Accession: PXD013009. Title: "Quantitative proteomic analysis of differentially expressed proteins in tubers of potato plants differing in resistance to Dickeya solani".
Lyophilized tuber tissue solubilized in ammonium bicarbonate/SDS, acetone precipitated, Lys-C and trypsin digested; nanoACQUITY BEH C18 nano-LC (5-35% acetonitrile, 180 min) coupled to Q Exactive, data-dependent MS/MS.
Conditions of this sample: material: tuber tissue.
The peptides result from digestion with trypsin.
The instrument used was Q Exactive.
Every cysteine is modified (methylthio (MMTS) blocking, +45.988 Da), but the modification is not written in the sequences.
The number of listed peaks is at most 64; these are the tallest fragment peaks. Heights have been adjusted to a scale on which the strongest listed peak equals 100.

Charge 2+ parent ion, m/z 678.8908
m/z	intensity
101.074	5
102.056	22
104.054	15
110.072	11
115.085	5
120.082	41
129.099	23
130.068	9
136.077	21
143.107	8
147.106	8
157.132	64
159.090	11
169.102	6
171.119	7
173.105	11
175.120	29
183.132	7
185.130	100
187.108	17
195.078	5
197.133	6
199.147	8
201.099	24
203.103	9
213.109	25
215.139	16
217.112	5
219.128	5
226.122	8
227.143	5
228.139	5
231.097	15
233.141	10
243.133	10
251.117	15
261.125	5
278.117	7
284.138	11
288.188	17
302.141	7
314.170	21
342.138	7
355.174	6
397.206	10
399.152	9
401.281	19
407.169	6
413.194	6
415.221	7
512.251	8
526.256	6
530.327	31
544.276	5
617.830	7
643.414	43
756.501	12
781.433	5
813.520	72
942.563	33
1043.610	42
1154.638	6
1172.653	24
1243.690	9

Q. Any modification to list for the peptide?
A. No.

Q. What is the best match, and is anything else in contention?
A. LAETEGLLEILR, confident

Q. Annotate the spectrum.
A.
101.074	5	unassigned
102.056	22	imm. E
104.054	15	unassigned
110.072	11	unassigned
115.085	5	unassigned
120.082	41	unassigned
129.099	23	unassigned
130.068	9	unassigned
136.077	21	unassigned
143.107	8	unassigned
147.106	8	unassigned
157.132	64	a2
159.090	11	unassigned
169.102	6	unassigned
171.119	7	unassigned
173.105	11	unassigned
175.120	29	y1
183.132	7	unassigned
185.130	100	b2
187.108	17	unassigned
195.078	5	unassigned
197.133	6	unassigned
199.147	8	unassigned
201.099	24	unassigned
203.103	9	int ET-28
213.109	25	unassigned
215.139	16	int LE-28
217.112	5	unassigned
219.128	5	unassigned
226.122	8	unassigned
227.143	5	unassigned
228.139	5	unassigned
231.097	15	int ET
233.141	10	unassigned
243.133	10	int LE
251.117	15	unassigned
261.125	5	unassigned
278.117	7	unassigned
284.138	11	unassigned
288.188	17	unassigned
302.141	7	unassigned
314.170	21	b3
342.138	7	unassigned
355.174	6	unassigned
397.206	10	b4-18
399.152	9	unassigned
401.281	19	y3
407.169	6	unassigned
413.194	6	unassigned
415.221	7	b4
512.251	8	unassigned
526.256	6	b5-18
530.327	31	y4
544.276	5	unassigned
617.830	7	unassigned
643.414	43	y5
756.501	12	y6
781.433	5	unassigned
813.520	72	y7
942.563	33	y8
1043.610	42	y9
1154.638	6	y10-18
1172.653	24	y10
1243.690	9	y11

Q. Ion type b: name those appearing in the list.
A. b2, b3 and b4.

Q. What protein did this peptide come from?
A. WIT1/2 N-terminal helical bundle domain-containing protein (KY290_032747, A0ABQ7UEK9), residues 924 to 935 (not unique: other genes encoding it, 1).

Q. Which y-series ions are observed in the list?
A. y1, y3, y4, y5, y6, y7, y8, y9, y10 and y11.

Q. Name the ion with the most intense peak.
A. Ion b2 is the peak at m/z 185.130: the first 2 residues (LA), charge 1+.